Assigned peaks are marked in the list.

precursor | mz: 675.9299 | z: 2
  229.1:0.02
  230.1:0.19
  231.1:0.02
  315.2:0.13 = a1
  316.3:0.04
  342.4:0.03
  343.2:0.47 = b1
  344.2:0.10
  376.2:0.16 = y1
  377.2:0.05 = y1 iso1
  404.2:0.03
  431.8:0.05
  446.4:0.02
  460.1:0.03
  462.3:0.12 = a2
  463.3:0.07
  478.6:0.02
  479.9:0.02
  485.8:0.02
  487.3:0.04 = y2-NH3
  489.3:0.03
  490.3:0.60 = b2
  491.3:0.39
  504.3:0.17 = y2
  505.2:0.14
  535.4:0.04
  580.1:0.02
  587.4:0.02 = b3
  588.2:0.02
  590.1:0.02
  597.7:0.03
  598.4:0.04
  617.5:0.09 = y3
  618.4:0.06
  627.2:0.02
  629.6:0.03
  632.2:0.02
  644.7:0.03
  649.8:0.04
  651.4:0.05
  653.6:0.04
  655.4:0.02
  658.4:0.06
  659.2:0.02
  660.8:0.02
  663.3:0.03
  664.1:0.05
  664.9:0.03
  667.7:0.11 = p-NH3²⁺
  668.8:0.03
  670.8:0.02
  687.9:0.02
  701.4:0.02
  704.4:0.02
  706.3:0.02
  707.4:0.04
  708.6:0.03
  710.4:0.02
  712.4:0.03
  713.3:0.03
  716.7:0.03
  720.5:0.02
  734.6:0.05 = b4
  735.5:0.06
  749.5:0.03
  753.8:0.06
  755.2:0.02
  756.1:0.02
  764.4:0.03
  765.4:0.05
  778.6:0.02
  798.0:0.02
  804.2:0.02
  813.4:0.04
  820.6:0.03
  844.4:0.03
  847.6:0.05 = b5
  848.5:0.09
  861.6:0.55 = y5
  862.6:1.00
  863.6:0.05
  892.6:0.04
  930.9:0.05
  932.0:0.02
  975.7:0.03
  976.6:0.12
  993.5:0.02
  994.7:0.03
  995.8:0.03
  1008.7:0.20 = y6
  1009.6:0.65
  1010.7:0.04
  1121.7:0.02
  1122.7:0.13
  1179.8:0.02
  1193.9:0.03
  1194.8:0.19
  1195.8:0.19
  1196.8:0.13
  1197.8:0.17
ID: [+229.1629]-LFPFLQK[+229.1629], 0.50; alternatively [+229.1629]-LFPFIQK[+229.1629], 0.50
I/L variants: identical fragment masses.
Neutral mass: 1349.845 Da

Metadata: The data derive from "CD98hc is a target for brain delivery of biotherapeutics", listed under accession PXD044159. The sample was prepared from Homo sapiens. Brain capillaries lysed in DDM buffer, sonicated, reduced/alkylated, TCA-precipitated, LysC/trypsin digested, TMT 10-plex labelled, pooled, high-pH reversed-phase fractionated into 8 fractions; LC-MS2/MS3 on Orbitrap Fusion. Enzymatic digestion was performed using trypsin. Fragment spectra were generated by CID and measured on Orbitrap Fusion. Fragment masses are of low resolution, good to about 0.5 m/z.